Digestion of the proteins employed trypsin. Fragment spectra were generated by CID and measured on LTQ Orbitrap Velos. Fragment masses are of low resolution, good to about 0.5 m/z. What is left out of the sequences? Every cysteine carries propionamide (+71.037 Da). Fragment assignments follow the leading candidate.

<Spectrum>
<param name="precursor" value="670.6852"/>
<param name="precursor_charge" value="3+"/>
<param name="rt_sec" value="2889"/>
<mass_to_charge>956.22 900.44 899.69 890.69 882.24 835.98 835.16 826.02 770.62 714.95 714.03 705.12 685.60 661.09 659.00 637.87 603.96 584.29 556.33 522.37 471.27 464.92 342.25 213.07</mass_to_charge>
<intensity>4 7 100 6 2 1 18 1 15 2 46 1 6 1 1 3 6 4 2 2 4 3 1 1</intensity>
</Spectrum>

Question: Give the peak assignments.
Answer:
y9^2+ 464.92
y11^2+ 603.96
y12^2+ 685.60
y13^2+ 714.03
y14^2+ 770.62
y15^2+ 835.16
y16^2+ 899.69
y17^2+ 956.22
y17^3+ 637.87
b4 471.27
b5 584.29
y16-18^2+ 890.69

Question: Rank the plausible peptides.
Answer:
* VIEEIGYYDPSKTPASLK: 99%

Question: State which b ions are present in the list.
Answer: b4 and b5.

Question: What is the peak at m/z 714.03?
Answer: The peak at m/z 714.03 is assigned to y13^2+, which represents the last 13 residues (GYYDPSKTPASLK), charge 2+.

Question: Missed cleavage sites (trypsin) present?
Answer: missed=1; after K12.

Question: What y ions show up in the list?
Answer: y9, y11, y12, y13, y14, y15, y16 and y17.